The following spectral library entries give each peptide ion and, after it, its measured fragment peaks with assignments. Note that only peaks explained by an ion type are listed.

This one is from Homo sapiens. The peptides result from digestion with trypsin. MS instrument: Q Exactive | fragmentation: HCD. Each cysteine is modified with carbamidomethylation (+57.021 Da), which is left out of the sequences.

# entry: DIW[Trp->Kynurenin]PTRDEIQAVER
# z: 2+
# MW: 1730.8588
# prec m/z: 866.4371
175.119/39 y1
201.123/29 a2
229.118/18 b2
287.135/7 y2-NH3
304.162/9 y2
474.266/5 y4
602.326/4 y5
648.829/12 y11-NH3^2
657.343/11 y11^2
715.411/10 y6
743.866/41 y12-NH3^2
752.379/5 y12^2
773.396/5 b6
808.921/100 y13^2
844.451/15 y7
857.428/9 p-H2O^2
857.926/21 p-NH3^2
888.419/10 b7
941.466/4 y8-H2O
959.477/8 y8
1017.460/10 b8
1130.536/5 b9
1199.604/4 y10-NH3
1258.603/5 b10
1296.651/30 y11-NH3
1329.641/8 b11
1428.713/4 b12
1529.757/4 a13
1557.752/15 b13
Estimated confidence: highly likely

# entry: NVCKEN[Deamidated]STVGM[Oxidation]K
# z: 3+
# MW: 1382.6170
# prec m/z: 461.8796
102.055/10 immonium E
129.102/100 y1-H2O
130.086/21 y1-NH3
133.043/15 immonium C(cam)
147.113/34 y1
186.124/79 a2
214.119/9 b2
287.171/22 y3-CH4SO
294.148/9 y2
351.169/47 y3
386.239/18 y4-CH4SO
450.238/29 y4
487.287/11 y5-CH4SO
505.744/10 y9^2
533.201/9 internal CKEN[Deamidated]
551.284/11 y5
553.760/23 y10-CH4SO^2
574.319/13 y6-CH4SO
585.759/21 y10^2
638.316/12 y6
689.344/16 y7-CH4SO
753.342/12 y7
818.387/21 y8-CH4SO
882.387/17 y8
Estimated confidence: almost certain

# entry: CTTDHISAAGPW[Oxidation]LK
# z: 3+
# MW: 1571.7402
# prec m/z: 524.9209
110.071/56 immonium H
129.102/78 y1-H2O
130.086/25 y1-NH3
133.043/37 a1
143.081/9 internal AA
147.113/35 y1
234.090/26 a2
253.093/9 internal DH
260.196/17 y2
262.085/11 b2
272.139/8 internal PW[Oxidation]-CO
280.166/8 y4^2
300.134/13 internal PW[Oxidation]
308.112/19 b5^2
354.141/23 internal TDH
357.156/11 internal GPW[Oxidation]
399.166/10 b7-H2O^2
455.187/8 internal TTDH
462.271/8 y3
478.160/12 b4
548.302/8 y10^2
559.323/27 y4
587.223/23 a5
597.206/10 b5-H2O
615.219/39 b5
616.344/46 y5
687.382/40 y6
845.450/100 y8
958.534/16 y9
1014.430/11 b10
Estimated confidence: highly likely

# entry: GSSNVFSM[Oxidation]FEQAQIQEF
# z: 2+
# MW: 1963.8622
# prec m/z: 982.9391
101.071/23 immonium Q
120.081/44 immonium F
166.086/94 y1
200.103/25 internal QA
202.082/13 internal SN
230.114/13 internal EQ-CO
235.074/8 internal SM[Oxidation]
240.098/26 internal EQ-H2O
242.150/50 internal QI
258.108/54 internal EQ
277.118/100 y2-H2O
295.128/12 y2
313.187/8 internal AQI
328.125/14 b4-H2O
328.161/15 internal QAQ
346.136/13 b4
353.181/11 internal IQE-H2O
370.208/8 internal QIQ
371.192/23 internal IQE
382.142/12 internal FSM[Oxidation]
405.176/96 y3-H2O
406.158/8 y3-NH3
417.209/15 a5
423.187/26 y3
427.193/13 b5-H2O
428.177/28 b5-NH3
441.245/9 internal QAQI
445.204/45 b5
511.184/10 internal SM[Oxidation]FE
574.262/8 b6-H2O
575.245/14 b6-NH3
592.272/20 b6
808.327/8 b8-H2O
826.338/11 b8
973.407/8 b9
1102.449/13 b10
1230.508/11 b11
1301.547/14 b12
1429.603/12 b13
Estimated confidence: almost certain

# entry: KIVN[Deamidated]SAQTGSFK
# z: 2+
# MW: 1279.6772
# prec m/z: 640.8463
101.108/7 a1
120.081/5 immonium F
129.102/100 y1-H2O
130.086/5 y1-NH3
147.113/9 y1
159.077/2 internal SA
185.165/4 internal IV-CO
213.160/2 internal IV
214.191/5 a2
224.176/6 b2-H2O
225.160/4 b2-NH3
242.186/10 b2
294.181/5 y2
313.259/6 a3
323.244/6 b3-H2O
324.227/2 b3-NH3
341.254/8 b3
381.213/3 y3
402.161/2 internal N[Deamidated]SAQ
438.234/7 y4
456.281/8 b4
520.255/2 y10^2
539.281/12 y5
631.840/3 p-H2O^2
632.335/4 p-NH3^2
650.314/3 y6-NH3
667.340/5 y6
738.377/7 y7
807.395/2 y8-H2O
825.408/35 y8
843.453/1 b8
922.421/4 y9-H2O
923.413/4 y9-NH3
940.435/63 y9
969.497/2 b10-H2O
987.508/4 b10
1021.492/9 y10-H2O
1039.503/78 y10
1134.578/4 b11
1152.587/18 y11
Estimated confidence: almost certain